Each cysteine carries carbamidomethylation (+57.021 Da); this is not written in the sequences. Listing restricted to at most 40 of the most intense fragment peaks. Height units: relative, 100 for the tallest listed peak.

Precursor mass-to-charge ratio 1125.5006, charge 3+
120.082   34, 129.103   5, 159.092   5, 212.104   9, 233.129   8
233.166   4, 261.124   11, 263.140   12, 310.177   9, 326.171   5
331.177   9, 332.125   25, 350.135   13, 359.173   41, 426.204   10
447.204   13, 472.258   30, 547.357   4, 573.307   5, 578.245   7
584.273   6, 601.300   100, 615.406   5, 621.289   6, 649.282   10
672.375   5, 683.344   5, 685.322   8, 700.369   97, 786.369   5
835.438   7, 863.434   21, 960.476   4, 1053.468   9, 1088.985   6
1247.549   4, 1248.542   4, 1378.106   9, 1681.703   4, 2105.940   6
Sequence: DSFIGTPYWMAPEVVMCETMKDTPYDYK
Confidence in the match: 0.90
Close rivals: none found
Chemical formula: C152H220N32O47S4
Mass error: +3.2 ppm
Cleavages seen: 9 of 27
Organism: Homo sapiens
Neutral mass: 3373.480 Da
Order taken from the database: D1-F3, I4-T6, P7-Y8, W9-M10, P12-V15, M16-D22, P24-D26, Y27-K28
Explained peaks: y2 310.177, y5 685.322, y6 786.369, y13 1681.703, y17 2105.940, y17(2+) 1053.468, y18(2+) 1088.985, y20(2+) 1247.549, b3 350.135, b6 621.289, y1-H2O 129.103, b3-H2O 332.125, PEV internal 326.171, PYW internal 447.204, PYWM internal 578.245, PYWMA internal 649.282, immonium F 120.082, immonium W 159.092

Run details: The sample was obtained from Homo sapiens. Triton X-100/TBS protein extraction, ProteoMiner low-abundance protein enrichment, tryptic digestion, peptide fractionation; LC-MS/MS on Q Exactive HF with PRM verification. Sample details: material: bladder tissue; method: LC-MS/MS, Q Exactive HF. Proteolytic enzyme: trypsin. Method used for fragmentation: HCD.